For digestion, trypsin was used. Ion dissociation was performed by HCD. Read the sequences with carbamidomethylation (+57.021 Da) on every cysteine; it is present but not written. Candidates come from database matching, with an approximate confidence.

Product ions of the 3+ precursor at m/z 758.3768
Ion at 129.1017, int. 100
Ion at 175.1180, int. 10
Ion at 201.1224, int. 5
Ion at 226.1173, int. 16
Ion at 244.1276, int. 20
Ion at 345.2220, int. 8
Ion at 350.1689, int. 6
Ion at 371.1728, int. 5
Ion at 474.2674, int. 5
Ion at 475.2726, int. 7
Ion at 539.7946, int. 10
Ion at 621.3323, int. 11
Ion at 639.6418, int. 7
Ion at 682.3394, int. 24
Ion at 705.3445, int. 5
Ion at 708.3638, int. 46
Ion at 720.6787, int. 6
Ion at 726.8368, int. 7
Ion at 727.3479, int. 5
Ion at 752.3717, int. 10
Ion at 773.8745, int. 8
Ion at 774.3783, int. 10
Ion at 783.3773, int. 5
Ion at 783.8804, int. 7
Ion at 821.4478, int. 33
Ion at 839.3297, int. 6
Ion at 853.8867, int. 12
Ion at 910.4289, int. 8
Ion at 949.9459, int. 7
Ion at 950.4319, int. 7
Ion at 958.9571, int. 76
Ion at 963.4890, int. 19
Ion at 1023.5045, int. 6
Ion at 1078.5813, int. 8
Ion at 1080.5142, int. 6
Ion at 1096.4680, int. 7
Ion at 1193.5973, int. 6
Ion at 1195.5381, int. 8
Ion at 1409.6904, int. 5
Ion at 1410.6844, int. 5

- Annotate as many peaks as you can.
  - 175.1180: y1 +R
- 345.2220: y3 +AV
- 474.2674: y4 +E
- 621.3323: y5 +F
- 708.3638: y6 +S
- 821.4478: y7 +L
- 475.2726: y8^2 +K
- 1078.5813: y9 +E
- 539.7946: y9^2
- 1193.5973: y10 +D
- 1409.6904: y12 +SE
- 705.3445: y12^2
- 773.8745: y13^2 +H
- 853.8867: y14^2 +C
- 910.4289: y15^2 +L
- 958.9571: y16^2 +P
- 639.6418: y16^3
- 682.3394: y17^3 +K
- 720.6787: y18^3 +D
- 1080.5142: b9
- 1195.5381: b10 +D
- 726.8368: b12^2 +EK
- 783.3773: b13^2 +L
- 949.9459: y16-H2O^2
- 774.3783: b13-H2O^2
- 201.1224: a2
- 752.3717: p-H2O^3
- 244.1276: internal DK
- 371.1728: internal PLC
- 783.8804: b13^2 isotope
- 1410.6844: y12 isotope

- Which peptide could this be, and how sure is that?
  IDKPLCHSEDEKLSFEAVR, 0.99